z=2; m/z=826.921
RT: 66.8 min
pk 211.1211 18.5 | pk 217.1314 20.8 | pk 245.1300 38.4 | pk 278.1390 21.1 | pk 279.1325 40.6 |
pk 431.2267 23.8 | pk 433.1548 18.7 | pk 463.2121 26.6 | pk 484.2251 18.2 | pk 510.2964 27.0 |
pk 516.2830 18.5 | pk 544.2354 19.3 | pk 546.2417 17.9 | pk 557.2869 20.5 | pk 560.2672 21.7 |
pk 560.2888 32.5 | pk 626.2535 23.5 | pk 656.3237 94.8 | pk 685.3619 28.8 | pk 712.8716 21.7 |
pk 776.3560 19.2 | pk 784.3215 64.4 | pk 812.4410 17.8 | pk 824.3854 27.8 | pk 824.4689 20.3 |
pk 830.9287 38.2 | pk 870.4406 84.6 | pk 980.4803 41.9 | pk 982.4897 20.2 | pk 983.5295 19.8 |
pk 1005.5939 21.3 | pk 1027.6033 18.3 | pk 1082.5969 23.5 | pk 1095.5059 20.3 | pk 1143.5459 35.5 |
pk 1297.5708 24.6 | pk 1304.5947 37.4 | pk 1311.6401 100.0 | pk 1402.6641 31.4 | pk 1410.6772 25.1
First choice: LDIPAYGALIDGFC(cam)K
ID confidence: 90%
PTMs: carbamidomethylation on C14; Theoretical neutral mass: 1651.8280 Da; Explained intensity: 28%; Precursor neutral mass: 1651.827 Da; Residues the ladder does not order: L1-D2, P4-A5, G7-I10, D11-K15
Fragment ions:
| m/z | ion |
|---|---|
| 1311.6401 | y12+ |
| 656.3237 | y12++ |
| 980.4803 | y9+ |
| 1143.5459 | y10+ |
| 510.2964 | b5+ |
| 626.2535 | y5+ |
| 712.8716 | y13++ |

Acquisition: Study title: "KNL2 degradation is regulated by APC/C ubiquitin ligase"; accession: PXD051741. organism=Arabidopsis thaliana. Recorded for this sample: extract: IgG bead affinity purification, in-gel tryptic digest. The peptides result from digestion with trypsin. The instrument was maXis.